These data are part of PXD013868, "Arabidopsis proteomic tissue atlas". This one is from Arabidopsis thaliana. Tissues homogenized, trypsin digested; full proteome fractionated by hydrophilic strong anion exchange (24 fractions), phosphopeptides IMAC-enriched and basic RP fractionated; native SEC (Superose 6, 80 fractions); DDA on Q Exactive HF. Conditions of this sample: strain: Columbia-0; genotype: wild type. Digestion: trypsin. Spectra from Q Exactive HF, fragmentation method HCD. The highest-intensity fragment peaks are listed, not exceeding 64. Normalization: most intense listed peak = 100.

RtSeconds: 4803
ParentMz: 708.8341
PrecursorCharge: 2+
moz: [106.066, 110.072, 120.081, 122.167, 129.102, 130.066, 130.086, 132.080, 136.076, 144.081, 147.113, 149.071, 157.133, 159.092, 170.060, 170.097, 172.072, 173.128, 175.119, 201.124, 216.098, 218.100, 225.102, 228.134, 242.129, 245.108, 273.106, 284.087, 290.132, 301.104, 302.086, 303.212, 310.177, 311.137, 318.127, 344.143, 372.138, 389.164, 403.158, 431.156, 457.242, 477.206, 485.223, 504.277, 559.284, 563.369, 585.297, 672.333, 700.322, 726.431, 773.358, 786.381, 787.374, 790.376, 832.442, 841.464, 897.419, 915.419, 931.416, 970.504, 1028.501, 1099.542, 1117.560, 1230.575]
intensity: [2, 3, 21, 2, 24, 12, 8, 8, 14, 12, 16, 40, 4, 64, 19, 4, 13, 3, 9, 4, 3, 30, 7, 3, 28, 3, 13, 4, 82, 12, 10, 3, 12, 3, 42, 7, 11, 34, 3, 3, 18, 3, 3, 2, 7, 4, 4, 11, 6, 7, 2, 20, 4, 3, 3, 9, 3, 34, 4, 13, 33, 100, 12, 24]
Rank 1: WMALENSQFYK (prob. 0.99)
Molecular formula: C66H93N15O18S
Error: -0.5 ppm
Backbone bonds with an ion: 10 of 10
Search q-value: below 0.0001
Order not fixed by the main ion series: none
Peak labels: 1099.542 (y9+), 290.132 (a2+), 159.092 (imm W), 318.127 (b2+), 915.419 (y7+), 389.164 (b3+), 1028.501 (y8+), 129.102 (y1-H2O+), 1230.575 (y10+), 120.081 (imm F), 786.381 (y6+), 457.242 (y3+), 147.113 (y1+), 136.076 (imm Y), 310.177 (y2+), 672.333 (y5+), 130.086 (y1-NH3+), 700.322 (prec-NH3++), 585.297 (y4+), 897.419 (y7-H2O+), 216.098 (internal SQ), 311.137 (internal FY), 477.206 (internal NSQF)
Probably co-isolated: GNEFEDYFLKR, 2+, precursor 709.34. Ions: 172.072 (b2+), 175.119 (y1+), 303.212 (y2+), 563.369 (y4+), 726.431 (y5+), 970.504 (y7+), 1117.560 (y8+)